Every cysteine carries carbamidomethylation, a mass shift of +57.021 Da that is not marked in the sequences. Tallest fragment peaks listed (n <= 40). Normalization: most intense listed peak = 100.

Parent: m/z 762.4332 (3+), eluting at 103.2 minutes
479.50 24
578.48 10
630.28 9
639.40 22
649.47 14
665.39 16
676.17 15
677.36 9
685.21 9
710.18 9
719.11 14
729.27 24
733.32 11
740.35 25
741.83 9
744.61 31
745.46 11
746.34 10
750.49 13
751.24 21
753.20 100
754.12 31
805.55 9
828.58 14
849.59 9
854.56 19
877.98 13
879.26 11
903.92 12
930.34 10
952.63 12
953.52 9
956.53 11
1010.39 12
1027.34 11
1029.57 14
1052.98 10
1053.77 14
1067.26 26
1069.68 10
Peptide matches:
  NTLVTEAVQAPQLAAEAVNVIK(+6) (90%)
Share of listed intensity explained: 32%; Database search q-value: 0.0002; Organism: Mus musculus
Assigned peaks:
- y4, 479.50
- y5, 578.48
- y12++ or a6, 630.28
- y6, 649.47
- y13++, 665.39
- b14++, 719.11
- b7 or y14++, 729.27
- b8, 828.58
- y8, 849.59
- b17++, 854.56
- y17++, 879.26
- b18++, 903.92
- b9, 956.53
- b21++, 1067.26

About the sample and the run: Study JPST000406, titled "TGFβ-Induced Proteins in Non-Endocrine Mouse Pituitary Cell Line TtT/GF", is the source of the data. Taxon: Mus musculus. TtT/GF cells SILAC-labelled (light Arg/Lys vs 13C6 Arg/Lys); vehicle (light) mixed with TGFβ or SB431542 (heavy) samples; proteins fractionated into about 24 fractions; LC-MS/MS on LTQ Orbitrap. Recorded for this sample: strain: TtT/GF; material: cultured cells; silac mix: vehicle (light) and TGFβ (heavy); fraction: fraction 4. Proteolysis: trypsin. These spectra were measured on LTQ Orbitrap. Fragment m/z values are accurate only to about 0.5.